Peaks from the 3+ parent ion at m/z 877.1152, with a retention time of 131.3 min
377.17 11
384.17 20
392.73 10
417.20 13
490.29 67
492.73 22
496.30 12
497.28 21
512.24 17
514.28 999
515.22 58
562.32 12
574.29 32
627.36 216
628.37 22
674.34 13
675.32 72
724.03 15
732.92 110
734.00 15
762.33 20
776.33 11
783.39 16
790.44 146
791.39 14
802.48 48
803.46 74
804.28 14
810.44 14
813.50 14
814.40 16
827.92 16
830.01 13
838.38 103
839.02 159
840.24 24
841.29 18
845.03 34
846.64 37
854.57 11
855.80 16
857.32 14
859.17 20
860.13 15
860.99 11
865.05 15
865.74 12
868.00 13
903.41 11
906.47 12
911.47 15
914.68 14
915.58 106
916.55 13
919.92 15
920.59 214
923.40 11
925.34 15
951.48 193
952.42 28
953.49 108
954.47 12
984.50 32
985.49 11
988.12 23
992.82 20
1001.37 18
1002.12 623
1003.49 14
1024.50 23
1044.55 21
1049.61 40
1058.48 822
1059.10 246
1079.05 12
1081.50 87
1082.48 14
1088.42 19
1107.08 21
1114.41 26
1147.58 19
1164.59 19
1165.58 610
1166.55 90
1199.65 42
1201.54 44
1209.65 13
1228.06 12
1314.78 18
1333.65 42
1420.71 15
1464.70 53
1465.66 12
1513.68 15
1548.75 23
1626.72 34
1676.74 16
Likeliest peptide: [+229.1629]-M[+15.9949]IPSQISYPASQGAYYIPGQGR
Confidence: very strong, 99%
Modified residues: a TMT 6/10/11-plex tag on the N-terminus and oxidation on M1
Formula: C115[13C]4H182N29[15N]O35S
Theoretical neutral mass: 2628.3209 Da
Mass error: +1.1 ppm
Explained intensity: 76%
Protein: Eukaryotic translation initiation factor 4 gamma 1 (EIF4G1, Q04637)
Protein positions: 89-110
Order not fixed by the main ion series: M1-I2, P3-Q5, S7-Y8, P9-A10, S11-Q12, G19-Q20, G21-R22
Fragment matches:
ion	m/z
b(2)+	490.29
y(5)-NH3+	497.28
y(5)+	514.28
y(5)+ isotope	515.22
y(6)+	627.36
y(6)+ isotope	628.37
y(13)-H2O++	675.32
y(14)++	732.92
y(7)+	790.44
y(7)+ isotope	791.39
b(5)+	802.48
b(13)++	803.46
b(14)++	839.02
b(6)+	915.58
b(6)+ isotope	916.55
b(15)++	920.59
y(8)+	953.49
y(8)+ isotope	954.47
b(7)-H2O+	984.50
b(7)-H2O+ isotope	985.49
b(16)++	1002.12
y(9)+	1024.50
b(17)-H2O++	1049.61
b(17)++	1058.48
y(10)+	1081.50
y(10)+ isotope	1082.48
b(18)++	1107.08
b(8)+	1165.58
b(8)+ isotope	1166.55
b(20)++	1199.65
b(10)+	1333.65
y(14)+	1464.70
y(14)+ isotope	1465.66
b(12)+	1548.75

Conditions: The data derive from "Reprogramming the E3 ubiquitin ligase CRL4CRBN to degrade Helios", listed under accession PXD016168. Organism: Homo sapiens. Conditions of this sample: run type: fraction series; strain: Jurkat; material: cells; health: T-cell acute lymphoblastic leukemia cell line; time: 4 hours; tmt channels: vehicle (DMSO) x3, ALV1 1 µM, ALV2 1 µM; fraction: 5. Cleavage enzyme: trypsin. Measured on Orbitrap Fusion Lumos (CID). Expect fragment mass errors of up to 0.5 m/z.